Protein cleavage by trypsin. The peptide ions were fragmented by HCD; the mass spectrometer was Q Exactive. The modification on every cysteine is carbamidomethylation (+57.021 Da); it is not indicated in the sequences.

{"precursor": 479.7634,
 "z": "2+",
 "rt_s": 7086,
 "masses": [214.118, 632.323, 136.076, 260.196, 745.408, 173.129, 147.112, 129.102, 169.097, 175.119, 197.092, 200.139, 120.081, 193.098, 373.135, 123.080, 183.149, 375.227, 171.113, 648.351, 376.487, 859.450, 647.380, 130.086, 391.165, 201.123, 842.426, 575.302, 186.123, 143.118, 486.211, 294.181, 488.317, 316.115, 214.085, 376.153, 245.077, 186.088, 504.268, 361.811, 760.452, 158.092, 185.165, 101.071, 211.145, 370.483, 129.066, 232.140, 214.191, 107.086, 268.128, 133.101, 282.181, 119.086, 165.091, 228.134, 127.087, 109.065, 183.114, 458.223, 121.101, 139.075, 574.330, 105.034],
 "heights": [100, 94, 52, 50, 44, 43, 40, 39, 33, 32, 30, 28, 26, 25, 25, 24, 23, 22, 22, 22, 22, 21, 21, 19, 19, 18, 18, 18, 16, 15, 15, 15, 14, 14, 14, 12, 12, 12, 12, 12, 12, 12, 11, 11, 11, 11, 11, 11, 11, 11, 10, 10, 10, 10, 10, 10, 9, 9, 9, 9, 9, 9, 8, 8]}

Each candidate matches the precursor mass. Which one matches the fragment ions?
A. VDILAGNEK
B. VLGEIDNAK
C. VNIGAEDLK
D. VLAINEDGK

The peptide is VNIGAEDLK (C).

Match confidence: firm, 99%
Peak labels: 129.10 y1-H2O | 130.09 y1-NH3 | 147.11 y1 | 186.12 a2 | 197.09 b2-NH3 | 214.12 b2 | 260.20 y2 | 316.12 int AED | 373.14 int GAED | 375.23 y3 | 504.27 y4 | 575.30 y5 | 632.32 y6 | 745.41 y7 | 842.43 y8-NH3 | 859.45 y8